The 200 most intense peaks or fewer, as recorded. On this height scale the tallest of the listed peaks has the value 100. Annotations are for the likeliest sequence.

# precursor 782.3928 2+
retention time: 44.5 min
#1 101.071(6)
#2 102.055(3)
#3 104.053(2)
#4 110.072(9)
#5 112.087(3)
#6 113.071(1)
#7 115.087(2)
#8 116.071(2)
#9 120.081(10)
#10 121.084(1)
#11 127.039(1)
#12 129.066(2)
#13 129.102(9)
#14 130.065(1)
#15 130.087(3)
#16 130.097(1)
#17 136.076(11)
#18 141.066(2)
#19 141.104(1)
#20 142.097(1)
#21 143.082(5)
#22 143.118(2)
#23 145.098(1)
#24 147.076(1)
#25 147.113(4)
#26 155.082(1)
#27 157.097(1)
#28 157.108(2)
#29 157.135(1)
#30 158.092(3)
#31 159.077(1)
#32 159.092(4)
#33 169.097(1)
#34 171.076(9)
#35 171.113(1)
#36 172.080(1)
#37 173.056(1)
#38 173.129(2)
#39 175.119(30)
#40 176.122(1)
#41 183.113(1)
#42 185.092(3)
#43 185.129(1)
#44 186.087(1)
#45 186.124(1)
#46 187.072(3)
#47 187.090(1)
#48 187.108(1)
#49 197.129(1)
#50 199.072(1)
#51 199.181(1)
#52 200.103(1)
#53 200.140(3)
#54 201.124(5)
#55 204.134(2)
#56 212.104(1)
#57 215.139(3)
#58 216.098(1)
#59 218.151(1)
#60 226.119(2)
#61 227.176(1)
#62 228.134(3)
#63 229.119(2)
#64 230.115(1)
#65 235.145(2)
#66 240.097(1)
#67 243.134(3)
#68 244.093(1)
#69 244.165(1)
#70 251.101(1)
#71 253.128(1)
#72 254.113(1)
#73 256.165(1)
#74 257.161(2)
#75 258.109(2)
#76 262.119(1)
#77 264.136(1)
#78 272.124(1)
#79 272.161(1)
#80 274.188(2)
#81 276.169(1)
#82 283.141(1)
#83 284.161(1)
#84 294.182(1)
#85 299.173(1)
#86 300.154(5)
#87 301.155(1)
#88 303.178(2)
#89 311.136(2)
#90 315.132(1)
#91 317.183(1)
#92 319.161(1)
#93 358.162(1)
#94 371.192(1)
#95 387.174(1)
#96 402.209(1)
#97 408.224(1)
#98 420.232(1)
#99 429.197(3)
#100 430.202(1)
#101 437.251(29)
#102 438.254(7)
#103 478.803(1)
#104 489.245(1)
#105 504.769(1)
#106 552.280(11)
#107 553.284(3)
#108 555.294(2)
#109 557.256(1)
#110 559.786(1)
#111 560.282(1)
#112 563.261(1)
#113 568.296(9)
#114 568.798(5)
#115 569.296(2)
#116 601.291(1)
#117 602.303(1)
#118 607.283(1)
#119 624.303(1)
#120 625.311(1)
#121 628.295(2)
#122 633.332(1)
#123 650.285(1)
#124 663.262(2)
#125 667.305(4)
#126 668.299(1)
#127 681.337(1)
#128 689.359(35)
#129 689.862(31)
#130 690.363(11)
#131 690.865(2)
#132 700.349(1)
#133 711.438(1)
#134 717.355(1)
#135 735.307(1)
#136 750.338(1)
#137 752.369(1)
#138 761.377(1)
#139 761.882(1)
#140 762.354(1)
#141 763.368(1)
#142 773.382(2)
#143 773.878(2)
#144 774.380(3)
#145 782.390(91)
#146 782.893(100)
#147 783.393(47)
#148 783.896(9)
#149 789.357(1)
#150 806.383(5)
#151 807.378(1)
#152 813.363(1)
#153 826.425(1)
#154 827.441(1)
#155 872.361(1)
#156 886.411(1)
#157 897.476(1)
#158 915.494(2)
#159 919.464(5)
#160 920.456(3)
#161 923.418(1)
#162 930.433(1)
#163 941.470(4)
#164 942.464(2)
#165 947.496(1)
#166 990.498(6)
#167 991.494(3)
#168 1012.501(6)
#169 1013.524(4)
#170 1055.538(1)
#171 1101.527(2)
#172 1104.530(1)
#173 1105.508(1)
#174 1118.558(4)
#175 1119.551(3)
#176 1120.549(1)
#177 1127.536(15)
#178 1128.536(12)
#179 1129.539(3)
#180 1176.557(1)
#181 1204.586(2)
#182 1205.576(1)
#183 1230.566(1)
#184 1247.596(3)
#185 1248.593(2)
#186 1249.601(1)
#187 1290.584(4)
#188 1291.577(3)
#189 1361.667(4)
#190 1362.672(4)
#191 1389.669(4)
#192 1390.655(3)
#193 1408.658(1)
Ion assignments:
y1 +R	175.119
y2 +V	274.188
y3 +Y	437.251
y4 +D	552.280
y5 +D	667.305
y9++	568.296
y11++ +IE	689.359
b2 +AD	187.072
b3 +I	300.154
b4 +E	429.197
b5 +Q	557.256
b6 +A	628.295
b8 +LR	897.476
b9 +D	1012.501
b10 +D	1127.536
b11 +Y	1290.584
b12 +V	1389.669
y1-H2O	157.108
y1-NH3	158.092
y2-NH3	257.161
y5-NH3	650.285
y6-NH3	806.383
y7-NH3	919.464
y8-NH3	990.498
y9-NH3	1118.558
y9-NH3++	559.786
y10-NH3	1247.596
y10-NH3++	624.303
a2	159.077
a3	272.161
a12	1361.667
p-H2O++	773.382
p-NH3++	773.878
p++	782.390
internal-AL-CO	157.135
internal-AL	185.129
internal-QA	200.103
internal-DI-CO	201.124
internal-IE-CO	215.139
internal-DI	229.119
internal-EQ-CO	230.115
internal-EQ-H2O	240.097
internal-IE	243.134
internal-EQ	258.109
internal-DIE	358.162
internal-IEQ	371.192
imm Q	101.071
imm E	102.055
imm R-NH3	112.087
imm Y	136.076
y1 M+1	176.122
b3 M+1	301.155
b4 M+1	430.202
y3 M+1	438.254
y4 M+1	553.284
y9++ M+1	568.798
y9++ M+2	569.296
y11++ M+1	689.862
y11++ M+2	690.363
y11++ M+3	690.865
p-NH3++ M+1	774.380
p++ M+1	782.893
p++ M+2	783.393
p++ M+3	783.896
y8-NH3 M+1	991.494
y9-NH3 M+1	1119.551
y9-NH3 M+2	1120.549
b10 M+1	1128.536
b10 M+2	1129.539
y10-NH3 M+1	1248.593
y10-NH3 M+2	1249.601
b11 M+1	1291.577
a12 M+1	1362.672
Matches:
  ADIEQALRDDYVR, 99%
Mass error: +1.4 ppm
Intensity explained: 77%
Cleavages seen: 10 of 12
Precursor neutral mass: 1562.771 Da
Stretches of unproven order: A1-D2, L7-R8

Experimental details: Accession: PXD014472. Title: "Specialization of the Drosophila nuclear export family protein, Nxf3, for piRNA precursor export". Taxonomy: Drosophila melanogaster. The study asks how piRNA precursors from dual-strand clusters in Drosophila ovaries are exported from the nucleus, and identifies Bootlegger and Nxf3 as required factors. Nxf3 was immunoprecipitated from wild-type ovaries and its co-purifying proteins were identified by mass spectrometry. The peptides come from proteins digested with trypsin. Fragmentation: HCD; instrument: Q Exactive HF.